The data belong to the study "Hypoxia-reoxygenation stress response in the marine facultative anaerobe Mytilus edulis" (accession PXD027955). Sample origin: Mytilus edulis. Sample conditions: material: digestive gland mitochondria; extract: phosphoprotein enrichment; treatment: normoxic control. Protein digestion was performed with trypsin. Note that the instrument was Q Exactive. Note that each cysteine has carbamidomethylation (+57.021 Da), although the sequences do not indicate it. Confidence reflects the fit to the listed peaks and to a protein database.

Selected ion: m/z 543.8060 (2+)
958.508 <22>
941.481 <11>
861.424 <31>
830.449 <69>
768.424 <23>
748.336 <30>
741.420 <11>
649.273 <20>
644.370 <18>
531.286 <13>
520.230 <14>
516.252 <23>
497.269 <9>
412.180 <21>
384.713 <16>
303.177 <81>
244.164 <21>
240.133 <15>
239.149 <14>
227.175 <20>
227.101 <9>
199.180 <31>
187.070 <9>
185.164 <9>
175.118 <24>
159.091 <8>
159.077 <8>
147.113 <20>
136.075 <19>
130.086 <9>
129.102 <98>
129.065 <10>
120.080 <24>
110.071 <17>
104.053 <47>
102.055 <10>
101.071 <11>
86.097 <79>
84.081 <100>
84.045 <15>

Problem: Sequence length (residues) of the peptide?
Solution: 8 residues in total.

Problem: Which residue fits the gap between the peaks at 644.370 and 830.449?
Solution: The gap equals 186.079 and corresponds to tryptophan (W), which has a residue mass of 186.079.

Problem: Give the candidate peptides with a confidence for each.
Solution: KQWLLDQR
Confidence in the match: very high

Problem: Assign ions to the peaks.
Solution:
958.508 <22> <y7>
941.481 <11> <y7-NH3>
861.424 <31> <n/a>
830.449 <69> <y6>
768.424 <23> <n/a>
748.336 <30> <n/a>
741.420 <11> <n/a>
649.273 <20> <n/a>
644.370 <18> <y5>
531.286 <13> <y4>
520.230 <14> <n/a>
516.252 <23> <n/a>
497.269 <9> <n/a>
412.180 <21> <n/a>
384.713 <16> <n/a>
303.177 <81> <y2>
244.164 <21> <n/a>
240.133 <15> <b2-NH3>
239.149 <14> <b2-H2O>
227.175 <20> <n/a>
227.101 <9> <n/a>
199.180 <31> <n/a>
187.070 <9> <n/a>
185.164 <9> <n/a>
175.118 <24> <y1>
159.091 <8> <imm(W)>
159.077 <8> <n/a>
147.113 <20> <n/a>
136.075 <19> <n/a>
130.086 <9> <n/a>
129.102 <98> <n/a>
129.065 <10> <n/a>
120.080 <24> <n/a>
110.071 <17> <n/a>
104.053 <47> <n/a>
102.055 <10> <n/a>
101.071 <11> <imm(Q)>
86.097 <79> <imm(L/I)>
84.081 <100> <imm(K-NH3)>
84.045 <15> <imm(Q-NH3)>
Likely interfering peptide: LIIVEGCQR (2+), giving 227.175 = b2; 520.230 = y4; 649.273 = y5; 748.336 = y6; 861.424 = y7